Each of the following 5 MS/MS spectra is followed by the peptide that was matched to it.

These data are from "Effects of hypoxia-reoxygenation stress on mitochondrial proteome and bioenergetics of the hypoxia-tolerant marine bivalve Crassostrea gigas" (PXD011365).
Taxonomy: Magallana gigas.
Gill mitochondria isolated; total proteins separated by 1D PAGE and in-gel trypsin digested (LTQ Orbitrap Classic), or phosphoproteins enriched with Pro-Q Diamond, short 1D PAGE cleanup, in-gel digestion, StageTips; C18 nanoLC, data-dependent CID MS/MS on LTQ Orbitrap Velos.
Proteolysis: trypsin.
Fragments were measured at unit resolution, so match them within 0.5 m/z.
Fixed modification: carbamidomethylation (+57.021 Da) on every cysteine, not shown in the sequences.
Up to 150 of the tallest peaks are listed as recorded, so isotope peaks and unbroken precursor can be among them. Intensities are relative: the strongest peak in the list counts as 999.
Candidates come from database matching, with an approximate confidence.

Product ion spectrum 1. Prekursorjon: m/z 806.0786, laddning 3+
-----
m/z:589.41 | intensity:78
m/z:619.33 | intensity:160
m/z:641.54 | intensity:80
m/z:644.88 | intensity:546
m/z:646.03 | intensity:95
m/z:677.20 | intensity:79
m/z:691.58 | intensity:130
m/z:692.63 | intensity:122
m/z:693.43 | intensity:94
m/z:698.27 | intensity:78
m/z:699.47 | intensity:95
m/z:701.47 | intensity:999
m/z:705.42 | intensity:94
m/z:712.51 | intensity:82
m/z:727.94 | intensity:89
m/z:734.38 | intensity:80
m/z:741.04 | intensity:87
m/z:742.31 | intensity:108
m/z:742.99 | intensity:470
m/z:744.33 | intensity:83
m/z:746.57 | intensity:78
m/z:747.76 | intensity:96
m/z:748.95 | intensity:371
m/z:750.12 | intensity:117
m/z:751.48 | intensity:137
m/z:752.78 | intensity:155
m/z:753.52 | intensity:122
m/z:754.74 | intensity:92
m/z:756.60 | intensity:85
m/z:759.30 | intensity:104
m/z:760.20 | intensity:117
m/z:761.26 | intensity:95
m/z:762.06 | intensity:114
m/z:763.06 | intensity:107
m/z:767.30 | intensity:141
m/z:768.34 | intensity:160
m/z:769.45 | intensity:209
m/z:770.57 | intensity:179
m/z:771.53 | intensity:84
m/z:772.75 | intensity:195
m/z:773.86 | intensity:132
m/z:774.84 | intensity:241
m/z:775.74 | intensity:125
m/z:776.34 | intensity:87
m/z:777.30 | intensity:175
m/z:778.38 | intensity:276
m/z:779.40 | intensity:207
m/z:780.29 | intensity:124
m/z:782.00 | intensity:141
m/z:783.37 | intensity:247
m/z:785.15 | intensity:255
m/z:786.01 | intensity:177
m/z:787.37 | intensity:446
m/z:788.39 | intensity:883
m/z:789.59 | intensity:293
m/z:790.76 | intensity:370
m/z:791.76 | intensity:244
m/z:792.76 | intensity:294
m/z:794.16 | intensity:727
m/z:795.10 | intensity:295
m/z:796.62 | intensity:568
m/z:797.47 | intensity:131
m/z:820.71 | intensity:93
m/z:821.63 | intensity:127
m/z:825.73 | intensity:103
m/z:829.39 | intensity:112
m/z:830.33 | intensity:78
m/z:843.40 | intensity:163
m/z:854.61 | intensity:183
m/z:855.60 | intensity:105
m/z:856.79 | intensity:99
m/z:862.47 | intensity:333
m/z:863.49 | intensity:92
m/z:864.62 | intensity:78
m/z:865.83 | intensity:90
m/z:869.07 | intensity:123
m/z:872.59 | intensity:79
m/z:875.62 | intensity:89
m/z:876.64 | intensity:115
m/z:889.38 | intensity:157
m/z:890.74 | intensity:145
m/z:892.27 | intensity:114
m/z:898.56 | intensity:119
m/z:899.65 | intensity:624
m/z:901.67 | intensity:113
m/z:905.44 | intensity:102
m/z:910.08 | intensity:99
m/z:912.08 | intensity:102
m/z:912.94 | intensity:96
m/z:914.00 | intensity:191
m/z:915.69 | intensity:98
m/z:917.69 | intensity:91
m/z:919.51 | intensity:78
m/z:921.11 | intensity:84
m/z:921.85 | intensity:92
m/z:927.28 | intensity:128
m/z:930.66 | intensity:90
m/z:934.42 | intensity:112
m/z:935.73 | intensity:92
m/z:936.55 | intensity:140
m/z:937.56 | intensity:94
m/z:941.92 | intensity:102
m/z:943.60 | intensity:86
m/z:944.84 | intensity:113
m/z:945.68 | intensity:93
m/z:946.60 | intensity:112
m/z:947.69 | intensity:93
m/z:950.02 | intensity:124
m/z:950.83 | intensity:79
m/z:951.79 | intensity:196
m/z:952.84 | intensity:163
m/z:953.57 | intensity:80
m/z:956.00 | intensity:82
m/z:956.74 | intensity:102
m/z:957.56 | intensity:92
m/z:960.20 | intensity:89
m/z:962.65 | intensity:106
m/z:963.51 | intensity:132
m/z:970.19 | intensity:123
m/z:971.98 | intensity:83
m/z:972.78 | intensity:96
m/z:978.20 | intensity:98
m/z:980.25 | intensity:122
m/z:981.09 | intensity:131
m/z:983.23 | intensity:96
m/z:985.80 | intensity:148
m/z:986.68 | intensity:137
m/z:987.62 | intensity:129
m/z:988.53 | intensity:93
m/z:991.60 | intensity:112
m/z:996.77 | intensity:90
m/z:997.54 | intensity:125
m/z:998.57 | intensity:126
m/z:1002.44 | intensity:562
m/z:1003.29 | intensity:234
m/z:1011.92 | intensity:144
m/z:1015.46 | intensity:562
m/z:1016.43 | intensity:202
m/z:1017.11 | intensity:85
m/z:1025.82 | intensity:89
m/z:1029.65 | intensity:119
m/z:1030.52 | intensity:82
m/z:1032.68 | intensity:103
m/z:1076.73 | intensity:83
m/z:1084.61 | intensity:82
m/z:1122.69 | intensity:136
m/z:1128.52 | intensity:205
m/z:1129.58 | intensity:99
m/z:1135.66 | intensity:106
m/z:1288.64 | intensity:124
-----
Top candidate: TAPWYPLWLPDLTGNQDSLTK
Confidence: 90%
Observed mass: 2415.214 Da; Stretches of unproven order: T1-A2, P3-W4, P6-L7, P10-L12, G14-K21
What each peak is:
y13^2: 701.47
y14^2: 794.16
y16^2: 899.65
b8: 1015.46
y12^2: 644.88
y8: 862.47
b9: 1128.52
b8 iso1: 1016.43
b5: 619.33
y19^2: 1122.69
y9: 963.51
y17^2: 981.09
y12: 1288.64
b7: 829.39
b9 iso1: 1129.58
b6-H2O: 698.27

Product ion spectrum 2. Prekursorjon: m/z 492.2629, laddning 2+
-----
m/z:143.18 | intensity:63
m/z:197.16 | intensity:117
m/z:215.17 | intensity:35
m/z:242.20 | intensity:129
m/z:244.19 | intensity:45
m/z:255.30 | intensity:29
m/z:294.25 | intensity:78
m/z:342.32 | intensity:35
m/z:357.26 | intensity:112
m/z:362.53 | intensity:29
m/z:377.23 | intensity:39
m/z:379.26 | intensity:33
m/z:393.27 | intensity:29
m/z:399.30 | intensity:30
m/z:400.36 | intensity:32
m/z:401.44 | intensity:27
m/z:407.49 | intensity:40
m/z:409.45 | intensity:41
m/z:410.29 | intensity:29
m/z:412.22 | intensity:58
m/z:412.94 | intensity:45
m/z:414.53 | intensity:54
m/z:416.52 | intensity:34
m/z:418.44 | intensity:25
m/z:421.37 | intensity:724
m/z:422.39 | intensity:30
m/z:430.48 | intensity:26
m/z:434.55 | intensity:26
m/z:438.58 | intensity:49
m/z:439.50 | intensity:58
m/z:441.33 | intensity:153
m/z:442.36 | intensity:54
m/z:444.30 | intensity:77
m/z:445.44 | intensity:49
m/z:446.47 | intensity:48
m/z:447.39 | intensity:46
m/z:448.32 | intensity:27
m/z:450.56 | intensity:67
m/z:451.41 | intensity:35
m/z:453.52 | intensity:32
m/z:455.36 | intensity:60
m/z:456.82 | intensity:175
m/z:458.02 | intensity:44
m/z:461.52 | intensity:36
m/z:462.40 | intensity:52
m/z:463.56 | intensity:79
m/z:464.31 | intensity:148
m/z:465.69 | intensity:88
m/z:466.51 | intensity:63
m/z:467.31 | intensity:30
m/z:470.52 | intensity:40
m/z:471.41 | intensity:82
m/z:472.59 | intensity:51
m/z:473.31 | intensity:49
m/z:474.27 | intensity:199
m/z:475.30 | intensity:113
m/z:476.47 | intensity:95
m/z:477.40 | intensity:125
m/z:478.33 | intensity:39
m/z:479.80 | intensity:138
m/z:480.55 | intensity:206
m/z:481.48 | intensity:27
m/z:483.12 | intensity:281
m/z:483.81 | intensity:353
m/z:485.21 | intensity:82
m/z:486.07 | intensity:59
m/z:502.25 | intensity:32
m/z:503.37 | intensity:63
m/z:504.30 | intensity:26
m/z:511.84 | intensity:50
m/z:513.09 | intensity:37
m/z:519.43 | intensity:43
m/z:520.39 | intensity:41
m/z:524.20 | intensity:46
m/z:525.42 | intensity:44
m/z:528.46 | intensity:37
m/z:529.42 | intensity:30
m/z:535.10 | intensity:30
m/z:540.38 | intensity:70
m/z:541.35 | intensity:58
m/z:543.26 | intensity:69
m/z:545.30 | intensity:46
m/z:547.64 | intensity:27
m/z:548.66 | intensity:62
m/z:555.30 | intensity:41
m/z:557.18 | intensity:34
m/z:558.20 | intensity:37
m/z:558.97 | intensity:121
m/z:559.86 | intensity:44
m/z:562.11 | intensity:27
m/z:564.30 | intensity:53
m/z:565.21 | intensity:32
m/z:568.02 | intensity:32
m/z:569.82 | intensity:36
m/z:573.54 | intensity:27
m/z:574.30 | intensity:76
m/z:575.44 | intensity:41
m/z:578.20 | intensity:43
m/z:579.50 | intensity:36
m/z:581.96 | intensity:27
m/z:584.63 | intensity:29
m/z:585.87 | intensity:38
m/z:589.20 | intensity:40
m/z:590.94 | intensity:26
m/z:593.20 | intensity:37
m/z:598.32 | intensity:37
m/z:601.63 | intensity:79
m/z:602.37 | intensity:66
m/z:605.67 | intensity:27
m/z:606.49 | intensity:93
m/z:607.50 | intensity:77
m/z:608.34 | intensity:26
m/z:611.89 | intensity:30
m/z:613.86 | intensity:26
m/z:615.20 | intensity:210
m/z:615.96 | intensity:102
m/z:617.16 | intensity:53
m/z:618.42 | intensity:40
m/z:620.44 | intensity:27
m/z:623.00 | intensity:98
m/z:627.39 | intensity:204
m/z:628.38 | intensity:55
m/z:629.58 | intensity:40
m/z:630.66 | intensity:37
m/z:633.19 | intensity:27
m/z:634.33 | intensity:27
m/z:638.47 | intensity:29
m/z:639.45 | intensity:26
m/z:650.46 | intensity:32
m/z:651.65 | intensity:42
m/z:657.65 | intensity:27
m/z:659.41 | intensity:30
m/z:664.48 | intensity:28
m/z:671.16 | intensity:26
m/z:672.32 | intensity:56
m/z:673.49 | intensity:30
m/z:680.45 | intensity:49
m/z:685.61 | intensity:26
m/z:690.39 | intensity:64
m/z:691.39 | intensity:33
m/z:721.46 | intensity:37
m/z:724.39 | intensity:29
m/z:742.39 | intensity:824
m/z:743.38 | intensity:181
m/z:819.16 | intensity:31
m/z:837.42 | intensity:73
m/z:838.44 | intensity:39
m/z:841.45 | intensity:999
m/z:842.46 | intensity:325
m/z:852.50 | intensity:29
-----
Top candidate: AAVDSVFFK
Confidence: 99%
Observed mass: 982.511 Da; Stretches of unproven order: none
What each peak is:
y7: 841.45
y6: 742.39
y7^2: 421.37
y7 iso1: 842.46
p-H2O^2: 483.12
y5: 627.39
y6 iso1: 743.38
y8^2: 456.82
y3: 441.33
b3: 242.20
b4: 357.26
y2: 294.25
b5: 444.30
b8: 837.42
y4: 540.38
b7: 690.39
b2: 143.18
y5 iso1: 628.38
y3 iso1: 442.36
b8 iso1: 838.44
b7 iso1: 691.39

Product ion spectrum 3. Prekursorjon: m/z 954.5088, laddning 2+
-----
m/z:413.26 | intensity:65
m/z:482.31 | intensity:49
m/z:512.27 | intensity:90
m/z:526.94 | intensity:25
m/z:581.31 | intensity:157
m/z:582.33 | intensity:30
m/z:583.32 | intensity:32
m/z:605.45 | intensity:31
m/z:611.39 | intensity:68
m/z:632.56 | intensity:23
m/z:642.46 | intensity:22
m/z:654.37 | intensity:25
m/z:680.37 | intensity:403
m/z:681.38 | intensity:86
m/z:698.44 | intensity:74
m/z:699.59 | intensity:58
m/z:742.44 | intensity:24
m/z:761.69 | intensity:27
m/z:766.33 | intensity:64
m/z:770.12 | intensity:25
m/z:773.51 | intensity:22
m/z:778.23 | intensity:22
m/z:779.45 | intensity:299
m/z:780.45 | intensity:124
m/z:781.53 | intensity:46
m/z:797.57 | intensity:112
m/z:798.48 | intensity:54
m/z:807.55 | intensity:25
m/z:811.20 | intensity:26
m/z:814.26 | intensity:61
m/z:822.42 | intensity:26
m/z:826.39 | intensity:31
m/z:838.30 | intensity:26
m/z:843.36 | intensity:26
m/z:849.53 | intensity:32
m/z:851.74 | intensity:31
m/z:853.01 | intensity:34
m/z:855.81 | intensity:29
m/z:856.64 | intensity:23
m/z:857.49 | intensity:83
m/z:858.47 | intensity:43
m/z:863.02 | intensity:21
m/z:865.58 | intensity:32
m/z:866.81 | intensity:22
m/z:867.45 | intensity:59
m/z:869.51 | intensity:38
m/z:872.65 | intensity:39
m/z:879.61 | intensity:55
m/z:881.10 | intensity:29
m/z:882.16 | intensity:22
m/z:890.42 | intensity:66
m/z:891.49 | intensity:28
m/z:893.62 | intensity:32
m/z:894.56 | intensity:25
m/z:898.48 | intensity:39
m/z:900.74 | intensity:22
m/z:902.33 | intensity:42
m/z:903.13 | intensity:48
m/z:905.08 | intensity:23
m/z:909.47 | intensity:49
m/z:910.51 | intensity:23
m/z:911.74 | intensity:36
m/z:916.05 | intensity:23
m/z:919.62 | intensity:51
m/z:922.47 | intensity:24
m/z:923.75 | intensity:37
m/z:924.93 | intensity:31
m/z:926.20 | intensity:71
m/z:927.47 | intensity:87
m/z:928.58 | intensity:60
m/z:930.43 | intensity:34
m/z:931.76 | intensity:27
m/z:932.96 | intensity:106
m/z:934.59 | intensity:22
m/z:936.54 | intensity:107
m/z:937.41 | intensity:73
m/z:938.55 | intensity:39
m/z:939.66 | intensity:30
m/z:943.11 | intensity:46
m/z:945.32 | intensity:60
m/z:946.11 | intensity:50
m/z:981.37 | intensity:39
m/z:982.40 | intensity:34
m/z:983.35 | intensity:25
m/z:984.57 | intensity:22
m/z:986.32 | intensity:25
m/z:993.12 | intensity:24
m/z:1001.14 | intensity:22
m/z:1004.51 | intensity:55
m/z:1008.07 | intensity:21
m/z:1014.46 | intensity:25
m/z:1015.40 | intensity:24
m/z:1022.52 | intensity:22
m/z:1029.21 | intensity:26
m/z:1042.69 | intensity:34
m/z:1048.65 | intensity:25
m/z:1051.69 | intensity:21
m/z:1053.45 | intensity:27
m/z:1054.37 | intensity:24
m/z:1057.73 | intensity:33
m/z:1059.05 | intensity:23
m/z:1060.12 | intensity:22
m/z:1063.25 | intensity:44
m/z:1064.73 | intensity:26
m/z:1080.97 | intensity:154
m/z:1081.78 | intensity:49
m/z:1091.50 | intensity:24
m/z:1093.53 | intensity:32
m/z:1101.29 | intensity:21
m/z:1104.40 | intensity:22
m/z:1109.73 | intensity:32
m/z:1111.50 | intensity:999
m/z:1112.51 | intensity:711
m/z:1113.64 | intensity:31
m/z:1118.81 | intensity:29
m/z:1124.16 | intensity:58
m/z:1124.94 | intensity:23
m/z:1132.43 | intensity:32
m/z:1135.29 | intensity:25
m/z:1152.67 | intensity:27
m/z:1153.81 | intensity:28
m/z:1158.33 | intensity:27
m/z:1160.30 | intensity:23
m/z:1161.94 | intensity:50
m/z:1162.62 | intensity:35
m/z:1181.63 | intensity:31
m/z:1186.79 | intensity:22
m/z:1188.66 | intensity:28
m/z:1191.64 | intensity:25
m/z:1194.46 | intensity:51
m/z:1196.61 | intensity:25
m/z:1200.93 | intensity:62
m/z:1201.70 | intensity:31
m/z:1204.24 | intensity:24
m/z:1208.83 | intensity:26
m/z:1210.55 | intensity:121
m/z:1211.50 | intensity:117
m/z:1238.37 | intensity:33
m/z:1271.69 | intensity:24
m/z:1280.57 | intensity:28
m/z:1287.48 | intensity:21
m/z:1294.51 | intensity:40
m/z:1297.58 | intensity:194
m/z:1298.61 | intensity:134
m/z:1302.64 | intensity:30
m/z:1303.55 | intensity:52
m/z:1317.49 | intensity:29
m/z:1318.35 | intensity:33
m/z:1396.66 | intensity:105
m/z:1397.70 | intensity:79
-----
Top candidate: VVDVVVSVPTFFTDVER
Confidence: 90%
Observed mass: 1907.003 Da; Stretches of unproven order: V1-V4, T10-F11, F12-R17
What each peak is:
y9: 1111.50
y9 iso1: 1112.51
b7-H2O: 680.37
b8-H2O: 779.45
y11: 1297.58
y11 iso1: 1298.61
b8-H2O iso1: 780.45
y10: 1210.55
y10 iso1: 1211.50
b8: 797.57
y12: 1396.66
b5: 512.27
b7-H2O iso1: 681.38
y12 iso1: 1397.70
b7: 698.44
b6: 611.39
b4: 413.26
y6: 766.33
b8 iso1: 798.48
a6: 583.32
y9-H2O: 1093.53
y8: 1014.46
b12-H2O: 1271.69

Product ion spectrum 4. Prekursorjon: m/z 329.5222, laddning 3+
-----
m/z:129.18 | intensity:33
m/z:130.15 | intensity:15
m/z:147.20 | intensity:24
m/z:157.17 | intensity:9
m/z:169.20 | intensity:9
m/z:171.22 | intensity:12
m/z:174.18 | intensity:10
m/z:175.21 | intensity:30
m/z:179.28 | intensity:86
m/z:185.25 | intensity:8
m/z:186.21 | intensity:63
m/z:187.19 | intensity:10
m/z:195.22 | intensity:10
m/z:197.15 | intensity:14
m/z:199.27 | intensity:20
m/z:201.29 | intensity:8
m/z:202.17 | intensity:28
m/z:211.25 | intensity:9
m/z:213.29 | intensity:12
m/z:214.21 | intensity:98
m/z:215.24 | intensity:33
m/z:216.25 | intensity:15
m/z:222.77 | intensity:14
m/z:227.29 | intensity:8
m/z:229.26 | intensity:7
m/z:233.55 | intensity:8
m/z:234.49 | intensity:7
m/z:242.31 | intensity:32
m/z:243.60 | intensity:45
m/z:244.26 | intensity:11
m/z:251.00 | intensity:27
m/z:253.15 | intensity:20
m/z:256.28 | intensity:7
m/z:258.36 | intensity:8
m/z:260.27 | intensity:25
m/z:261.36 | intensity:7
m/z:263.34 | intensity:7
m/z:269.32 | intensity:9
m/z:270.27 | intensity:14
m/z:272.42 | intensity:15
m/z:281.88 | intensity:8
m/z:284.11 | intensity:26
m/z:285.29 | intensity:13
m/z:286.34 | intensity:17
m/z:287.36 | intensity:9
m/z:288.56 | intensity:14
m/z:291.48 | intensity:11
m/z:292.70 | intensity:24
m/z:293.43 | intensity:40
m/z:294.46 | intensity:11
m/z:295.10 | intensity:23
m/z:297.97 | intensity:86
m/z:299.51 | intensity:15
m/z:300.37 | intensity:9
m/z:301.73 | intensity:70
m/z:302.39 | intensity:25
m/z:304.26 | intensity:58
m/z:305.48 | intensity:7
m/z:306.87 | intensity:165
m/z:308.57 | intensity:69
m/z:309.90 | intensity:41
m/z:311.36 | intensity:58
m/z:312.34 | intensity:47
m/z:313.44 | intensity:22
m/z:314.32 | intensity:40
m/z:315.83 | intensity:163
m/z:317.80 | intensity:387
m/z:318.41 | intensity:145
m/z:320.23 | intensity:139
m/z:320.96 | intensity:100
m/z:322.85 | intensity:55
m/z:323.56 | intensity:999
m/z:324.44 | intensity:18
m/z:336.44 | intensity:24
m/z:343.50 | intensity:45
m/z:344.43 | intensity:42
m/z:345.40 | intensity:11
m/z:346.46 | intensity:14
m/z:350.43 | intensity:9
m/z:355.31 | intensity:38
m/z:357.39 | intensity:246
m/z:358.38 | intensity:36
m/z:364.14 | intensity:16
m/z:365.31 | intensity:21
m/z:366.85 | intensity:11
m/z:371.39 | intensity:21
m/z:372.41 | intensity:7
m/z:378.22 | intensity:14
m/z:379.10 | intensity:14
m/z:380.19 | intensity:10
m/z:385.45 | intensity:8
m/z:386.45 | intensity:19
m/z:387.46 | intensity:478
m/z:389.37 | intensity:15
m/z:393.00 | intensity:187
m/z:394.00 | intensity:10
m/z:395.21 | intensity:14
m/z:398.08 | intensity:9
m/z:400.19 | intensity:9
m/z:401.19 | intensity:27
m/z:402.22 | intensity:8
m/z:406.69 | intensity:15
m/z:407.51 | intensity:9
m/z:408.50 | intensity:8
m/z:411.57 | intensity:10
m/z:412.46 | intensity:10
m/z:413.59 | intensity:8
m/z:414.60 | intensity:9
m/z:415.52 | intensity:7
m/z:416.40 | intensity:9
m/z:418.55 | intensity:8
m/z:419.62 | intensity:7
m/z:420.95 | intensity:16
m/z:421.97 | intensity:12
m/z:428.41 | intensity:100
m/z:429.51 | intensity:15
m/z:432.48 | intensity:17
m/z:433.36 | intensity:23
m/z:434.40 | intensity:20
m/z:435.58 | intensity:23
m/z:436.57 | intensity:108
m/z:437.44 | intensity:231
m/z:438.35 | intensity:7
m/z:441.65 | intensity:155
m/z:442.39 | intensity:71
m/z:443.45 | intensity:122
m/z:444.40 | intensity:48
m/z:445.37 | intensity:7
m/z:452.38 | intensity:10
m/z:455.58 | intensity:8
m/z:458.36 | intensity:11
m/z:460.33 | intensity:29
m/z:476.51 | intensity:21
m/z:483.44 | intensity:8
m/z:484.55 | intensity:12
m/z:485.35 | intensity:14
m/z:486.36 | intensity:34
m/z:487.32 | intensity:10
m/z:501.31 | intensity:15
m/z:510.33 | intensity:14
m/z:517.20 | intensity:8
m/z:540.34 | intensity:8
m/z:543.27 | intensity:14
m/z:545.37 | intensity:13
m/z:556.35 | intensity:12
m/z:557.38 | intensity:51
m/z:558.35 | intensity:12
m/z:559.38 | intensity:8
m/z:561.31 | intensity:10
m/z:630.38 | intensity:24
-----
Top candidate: IKEDGSPLK
Confidence: 99%
Observed mass: 985.545 Da; Stretches of unproven order: K2-D4, G5-S6
What each peak is:
p-H2O^3: 323.56
y3: 357.39
y8^2: 437.44
b6-H2O^2: 306.87
b6^2: 315.83
y8-H2O^2: 428.41
y3^2: 179.28
y3 iso1: 358.38
b4: 486.36
y2: 260.27
b6: 630.38
y1: 147.20
b4 iso1: 487.32

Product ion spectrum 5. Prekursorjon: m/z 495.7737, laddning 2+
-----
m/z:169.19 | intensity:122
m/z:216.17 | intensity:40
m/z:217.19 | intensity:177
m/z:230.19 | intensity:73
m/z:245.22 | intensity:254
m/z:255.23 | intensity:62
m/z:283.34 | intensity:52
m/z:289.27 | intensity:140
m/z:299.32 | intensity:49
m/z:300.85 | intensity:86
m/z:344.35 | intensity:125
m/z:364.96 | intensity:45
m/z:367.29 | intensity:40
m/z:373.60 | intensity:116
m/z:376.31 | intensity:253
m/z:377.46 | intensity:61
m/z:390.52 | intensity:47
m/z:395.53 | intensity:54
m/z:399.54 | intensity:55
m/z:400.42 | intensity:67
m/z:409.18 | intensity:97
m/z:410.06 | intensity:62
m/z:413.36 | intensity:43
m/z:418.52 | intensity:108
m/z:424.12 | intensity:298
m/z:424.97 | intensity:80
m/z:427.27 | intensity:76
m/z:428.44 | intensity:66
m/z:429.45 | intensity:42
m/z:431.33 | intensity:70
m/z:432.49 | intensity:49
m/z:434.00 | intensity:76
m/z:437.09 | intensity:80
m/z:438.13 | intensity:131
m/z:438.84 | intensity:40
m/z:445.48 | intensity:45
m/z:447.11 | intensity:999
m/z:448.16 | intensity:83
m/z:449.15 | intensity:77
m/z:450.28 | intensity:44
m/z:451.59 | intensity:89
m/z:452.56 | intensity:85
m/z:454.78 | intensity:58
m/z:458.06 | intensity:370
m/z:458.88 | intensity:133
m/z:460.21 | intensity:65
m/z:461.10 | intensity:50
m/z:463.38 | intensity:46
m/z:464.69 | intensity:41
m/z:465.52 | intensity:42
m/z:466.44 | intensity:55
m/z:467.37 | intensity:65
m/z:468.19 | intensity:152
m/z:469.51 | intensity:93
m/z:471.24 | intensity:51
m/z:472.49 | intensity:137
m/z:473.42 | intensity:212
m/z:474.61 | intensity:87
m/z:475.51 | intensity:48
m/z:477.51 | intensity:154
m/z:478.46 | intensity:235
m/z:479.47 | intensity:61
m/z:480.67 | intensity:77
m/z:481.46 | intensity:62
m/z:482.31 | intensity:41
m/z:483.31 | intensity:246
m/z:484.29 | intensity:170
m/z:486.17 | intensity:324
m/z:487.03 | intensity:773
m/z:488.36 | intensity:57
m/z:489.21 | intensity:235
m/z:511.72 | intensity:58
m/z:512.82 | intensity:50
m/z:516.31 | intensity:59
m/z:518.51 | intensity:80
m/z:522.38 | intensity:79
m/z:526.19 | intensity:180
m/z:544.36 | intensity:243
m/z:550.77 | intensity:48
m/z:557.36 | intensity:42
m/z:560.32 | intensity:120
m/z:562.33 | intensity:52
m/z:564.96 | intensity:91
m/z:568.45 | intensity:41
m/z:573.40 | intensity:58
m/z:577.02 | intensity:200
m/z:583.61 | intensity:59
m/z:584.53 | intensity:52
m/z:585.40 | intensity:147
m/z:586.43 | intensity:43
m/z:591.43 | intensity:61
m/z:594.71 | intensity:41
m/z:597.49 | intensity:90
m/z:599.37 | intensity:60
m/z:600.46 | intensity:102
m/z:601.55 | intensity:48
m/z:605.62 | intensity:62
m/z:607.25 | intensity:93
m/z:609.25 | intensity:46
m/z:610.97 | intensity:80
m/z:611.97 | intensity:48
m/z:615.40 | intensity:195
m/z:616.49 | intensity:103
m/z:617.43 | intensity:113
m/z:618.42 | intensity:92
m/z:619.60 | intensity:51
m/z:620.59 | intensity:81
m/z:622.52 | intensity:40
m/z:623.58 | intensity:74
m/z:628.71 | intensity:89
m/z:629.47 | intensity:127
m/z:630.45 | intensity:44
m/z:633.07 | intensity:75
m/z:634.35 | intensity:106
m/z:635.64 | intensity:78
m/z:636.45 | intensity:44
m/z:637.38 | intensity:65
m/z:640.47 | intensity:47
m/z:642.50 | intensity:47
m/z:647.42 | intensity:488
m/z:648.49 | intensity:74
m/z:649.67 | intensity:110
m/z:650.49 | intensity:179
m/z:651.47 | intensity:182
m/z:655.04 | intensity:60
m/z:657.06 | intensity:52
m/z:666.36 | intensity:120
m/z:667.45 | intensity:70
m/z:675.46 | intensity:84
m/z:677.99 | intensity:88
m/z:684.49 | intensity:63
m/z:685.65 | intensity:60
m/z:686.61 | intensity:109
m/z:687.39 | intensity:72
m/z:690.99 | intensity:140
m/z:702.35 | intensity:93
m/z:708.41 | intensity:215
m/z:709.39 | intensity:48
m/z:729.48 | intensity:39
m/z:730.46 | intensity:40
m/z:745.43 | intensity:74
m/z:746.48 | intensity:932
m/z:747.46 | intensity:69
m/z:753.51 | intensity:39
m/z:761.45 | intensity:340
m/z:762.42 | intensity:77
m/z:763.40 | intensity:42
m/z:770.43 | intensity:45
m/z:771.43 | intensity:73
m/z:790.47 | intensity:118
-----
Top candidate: LMVSLASGGR
Confidence: 99%
Observed mass: 989.533 Da; Stretches of unproven order: L1-M2, G8-R10
What each peak is:
y5: 447.11
y8: 746.48
p-H2O^2: 487.03
y7: 647.42
b2: 245.22
y4: 376.31
b5: 544.36
b6: 615.40
a2: 217.19
y3: 289.27
b3: 344.35
y6: 560.32
b6 iso1: 616.49
b7: 702.35
y5 iso1: 448.16
y7 iso1: 648.49
b4: 431.33
y8 iso1: 747.46
y4 iso1: 377.46
b4-H2O: 413.36